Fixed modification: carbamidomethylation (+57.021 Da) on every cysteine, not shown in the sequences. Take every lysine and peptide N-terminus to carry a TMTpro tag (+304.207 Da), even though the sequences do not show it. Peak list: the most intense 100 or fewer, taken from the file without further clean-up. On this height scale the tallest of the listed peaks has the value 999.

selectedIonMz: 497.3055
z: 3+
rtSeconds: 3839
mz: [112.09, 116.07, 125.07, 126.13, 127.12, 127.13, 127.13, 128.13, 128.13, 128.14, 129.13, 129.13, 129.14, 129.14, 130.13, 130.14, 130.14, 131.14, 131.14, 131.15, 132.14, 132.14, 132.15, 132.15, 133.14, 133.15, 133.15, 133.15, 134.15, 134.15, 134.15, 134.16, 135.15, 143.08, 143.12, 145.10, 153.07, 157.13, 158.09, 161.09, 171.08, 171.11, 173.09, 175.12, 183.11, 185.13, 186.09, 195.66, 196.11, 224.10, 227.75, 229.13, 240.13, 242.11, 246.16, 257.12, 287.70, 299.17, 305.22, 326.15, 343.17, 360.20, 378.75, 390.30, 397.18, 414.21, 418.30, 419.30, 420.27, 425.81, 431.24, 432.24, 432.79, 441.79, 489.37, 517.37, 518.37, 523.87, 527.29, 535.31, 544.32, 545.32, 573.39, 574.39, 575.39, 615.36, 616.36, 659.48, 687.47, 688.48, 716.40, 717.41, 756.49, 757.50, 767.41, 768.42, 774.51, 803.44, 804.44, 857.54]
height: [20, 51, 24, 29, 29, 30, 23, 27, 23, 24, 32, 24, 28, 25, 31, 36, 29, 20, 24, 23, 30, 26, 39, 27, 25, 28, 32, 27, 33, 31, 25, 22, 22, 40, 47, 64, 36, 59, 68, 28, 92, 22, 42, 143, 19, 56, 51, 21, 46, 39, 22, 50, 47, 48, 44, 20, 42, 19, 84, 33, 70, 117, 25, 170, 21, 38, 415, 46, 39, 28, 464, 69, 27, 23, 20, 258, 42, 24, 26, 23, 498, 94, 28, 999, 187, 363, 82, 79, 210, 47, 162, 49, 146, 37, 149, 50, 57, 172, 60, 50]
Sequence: IVGLSTALANAR
Posterior probability: 0.99
Molecular formula: C59[13C]7H117N17[15N]2O19
Precursor mass error: -0.1 ppm
Explained intensity: 87%
Cleavages seen: 11 of 11
Taxon: Homo sapiens
Measured neutral mass: 1488.895 Da
Stretches of unproven order: none
Marked peaks: 175.12 y1 | 246.16 y2 | 360.20 y3 | 431.24 y4 | 544.32 y5 | 615.36 y6 | 716.40 y7 | 803.44 y8 | 418.30 b1 | 517.37 b2 | 574.39 b3 | 687.47 b4 | 774.51 b5 | 158.09 y1-NH3 | 229.13 y2-NH3 | 343.17 y3-NH3 | 414.21 y4-NH3 | 527.29 y5-NH3 | 756.49 b5-H2O | 857.54 b6-H2O | 390.30 a1 | 489.37 a2 | 659.48 a4 | 143.12 internal GL-CO | 145.10 internal TA-CO | 157.13 internal AL-CO | 171.11 internal GL | 173.09 internal TA | 185.13 internal AL | 186.09 internal AN | 257.12 internal ANA | 299.17 internal LAN | 112.09 immonium R-NH3 | 305.22 intact tag | 126.13 tag reporter | 127.12 tag reporter | 127.13 tag reporter | 127.13 tag reporter | 128.13 tag reporter | 128.13 tag reporter | 128.14 tag reporter | 129.13 tag reporter | 129.13 tag reporter | 129.14 tag reporter | 129.14 tag reporter | 130.13 tag reporter | 130.14 tag reporter | 130.14 tag reporter | 131.14 tag reporter | 131.14 tag reporter | 131.15 tag reporter | 132.14 tag reporter | 132.14 tag reporter | 132.15 tag reporter | 132.15 tag reporter | 133.14 tag reporter | 133.15 tag reporter | 133.15 tag reporter | 133.15 tag reporter | 134.15 tag reporter | 134.15 tag reporter | 134.15 tag reporter | 134.16 tag reporter | 135.15 tag reporter | 419.30 b1 M+1 | 432.24 y4 M+1 | 518.37 b2 M+1 | 545.32 y5 M+1 | 575.39 b3 M+1 | 616.36 y6 M+1 | 688.48 b4 M+1 | 717.41 y7 M+1 | 757.50 b5-H2O M+1 | 804.44 y8 M+1

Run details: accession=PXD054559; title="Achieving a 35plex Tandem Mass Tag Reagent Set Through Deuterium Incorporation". Sample organism: Homo sapiens. Protein digestion was performed with trypsin. The peptide ions were fragmented by HCD.